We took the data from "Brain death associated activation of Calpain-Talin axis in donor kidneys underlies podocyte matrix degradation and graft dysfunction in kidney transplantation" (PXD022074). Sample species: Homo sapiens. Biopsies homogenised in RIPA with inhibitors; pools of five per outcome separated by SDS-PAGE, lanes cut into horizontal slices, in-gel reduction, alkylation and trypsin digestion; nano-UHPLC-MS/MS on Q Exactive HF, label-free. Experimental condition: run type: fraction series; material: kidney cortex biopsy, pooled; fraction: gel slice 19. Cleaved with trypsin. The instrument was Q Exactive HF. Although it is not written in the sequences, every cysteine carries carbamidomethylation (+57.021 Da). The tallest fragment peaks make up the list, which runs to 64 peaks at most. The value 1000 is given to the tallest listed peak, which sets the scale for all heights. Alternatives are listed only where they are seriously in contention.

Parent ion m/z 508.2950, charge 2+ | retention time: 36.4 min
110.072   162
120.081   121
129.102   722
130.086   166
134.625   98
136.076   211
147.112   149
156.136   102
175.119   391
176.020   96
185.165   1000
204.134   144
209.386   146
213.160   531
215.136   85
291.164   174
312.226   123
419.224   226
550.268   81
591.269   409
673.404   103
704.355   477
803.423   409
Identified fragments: y1 = 147.112, y2 = 204.134, y3 = 291.164, y5 = 419.224, y7 = 591.269, y8 = 704.355, y9 = 803.423, b2 = 213.160, b3 = 312.226, y1-H2O = 129.102, y1-NH3 = 130.086, a2 = 185.165
Putative IDs:
1. IVVLGDGASGK (prob. 95%)
Mods: none; Molecular formula: C44H78N12O15; Calculated monoisotopic mass: 1014.5710 Da; Precursor mass error: +4.4 ppm; Intensity explained: 74%; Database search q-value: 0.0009; From protein: Ras-related protein Rab-28 (RAB28, P51157); Position in protein: 15-25; Neutral mass: 1014.575 Da